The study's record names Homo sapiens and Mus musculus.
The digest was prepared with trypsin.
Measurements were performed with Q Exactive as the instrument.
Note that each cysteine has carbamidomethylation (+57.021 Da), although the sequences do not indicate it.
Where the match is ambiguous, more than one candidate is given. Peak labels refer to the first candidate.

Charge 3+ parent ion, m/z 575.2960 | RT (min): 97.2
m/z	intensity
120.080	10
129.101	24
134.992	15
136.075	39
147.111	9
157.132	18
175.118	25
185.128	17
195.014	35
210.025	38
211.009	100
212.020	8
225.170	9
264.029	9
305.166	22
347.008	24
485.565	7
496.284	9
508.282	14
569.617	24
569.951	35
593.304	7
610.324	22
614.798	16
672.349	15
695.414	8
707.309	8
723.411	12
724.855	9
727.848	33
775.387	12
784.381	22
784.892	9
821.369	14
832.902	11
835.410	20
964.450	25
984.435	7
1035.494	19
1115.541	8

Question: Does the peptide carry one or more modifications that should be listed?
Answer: No, nothing to report.

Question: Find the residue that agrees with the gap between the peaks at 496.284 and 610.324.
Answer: Here the gap is 114.040, a match for asparagine (N) with its residue mass of 114.043.

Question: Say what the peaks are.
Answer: y1 +R 175.118; y4++ +RMF 305.166; y9++ 614.798; y11++ +PE 727.848; y11+++ 485.565; y12++ +L 784.381; b4 496.284; b5 +N 610.324; b6 +L 723.411; b9 +YND 1115.541; b12++ +RMF 775.387; y6-NH3 821.369; y7-NH3 984.435; b5-NH3 593.304; a6 695.414; precursor-NH3+++ 569.617; Imm-F 120.080; Imm-Y 136.075; precursor-NH3+++ iso1 569.951

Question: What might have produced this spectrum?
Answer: RLPENLYNDRMFR
Confidence: 0.99
Not ruled out: none